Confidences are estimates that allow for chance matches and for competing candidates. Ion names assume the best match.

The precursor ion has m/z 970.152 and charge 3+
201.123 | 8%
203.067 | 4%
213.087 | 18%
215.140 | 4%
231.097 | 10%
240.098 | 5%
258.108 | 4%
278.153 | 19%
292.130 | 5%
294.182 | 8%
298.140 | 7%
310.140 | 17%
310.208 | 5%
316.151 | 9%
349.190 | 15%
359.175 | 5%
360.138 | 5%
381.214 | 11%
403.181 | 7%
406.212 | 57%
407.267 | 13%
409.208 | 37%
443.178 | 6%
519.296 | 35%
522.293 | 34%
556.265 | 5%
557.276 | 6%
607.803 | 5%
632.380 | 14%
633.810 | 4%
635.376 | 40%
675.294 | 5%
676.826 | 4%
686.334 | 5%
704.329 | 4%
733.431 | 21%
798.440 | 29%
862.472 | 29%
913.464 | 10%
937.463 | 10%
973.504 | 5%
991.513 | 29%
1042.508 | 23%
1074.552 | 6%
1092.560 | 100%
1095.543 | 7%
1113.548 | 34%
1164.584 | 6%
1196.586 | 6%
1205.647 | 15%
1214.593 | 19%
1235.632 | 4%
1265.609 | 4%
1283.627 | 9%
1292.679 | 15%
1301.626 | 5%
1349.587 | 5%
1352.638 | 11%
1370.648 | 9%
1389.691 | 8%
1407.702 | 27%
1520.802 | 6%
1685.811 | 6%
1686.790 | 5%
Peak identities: 278.153 y2, 349.190 y3, 406.212 y4, 519.296 y5, 632.380 y6, 733.431 y7, 862.472 y8, 991.513 y9, 1092.560 y10, 1205.647 y11, 1292.679 y12, 1407.702 y13, 213.087 b2, 310.140 b3, 409.208 b4, 522.293 b5, 635.376 b6, 798.440 b7, 913.464 b8, 1042.508 b9, 1113.548 b10, 1214.593 b11, 1301.626 b12, 973.504 y9-H2O, 1074.552 y10-H2O, 1389.691 y13-H2O, 292.130 b3-H2O, 1095.543 b10-H2O, 1196.586 b11-H2O, 1283.627 b12-H2O, 1370.648 b13-H2O, 381.214 a4, 201.123 internal-SL, 203.067 internal-DS, 215.140 internal-IT, 231.097 internal-TE, 294.182 internal-PPV, 298.140 internal-SLD-H2O, 316.151 internal-SLD, 360.138 internal-TEE, 403.181 internal-SSLD, 407.267 internal-PPVI
Likeliest peptide: DPPVILYDEATSSLDSITEETILGAMK
Estimated probability: 98%
Modified residues: none
Chemical formula: C127H206N28O47S
Species: Homo sapiens
Precursor neutral mass: 2907.434 Da
Order taken from the database: D1-P2, S13-L14, M26-K27

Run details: Taxonomy: Homo sapiens. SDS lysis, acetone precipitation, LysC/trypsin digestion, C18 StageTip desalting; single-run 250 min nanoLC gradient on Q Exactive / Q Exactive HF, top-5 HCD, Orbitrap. Conditions of this sample: material: high-grade serous ovarian tumour tissue; clinical group: high-grade serous ovarian cancer. Digestion was done with trypsin. The technique used to fragment the peptides was HCD.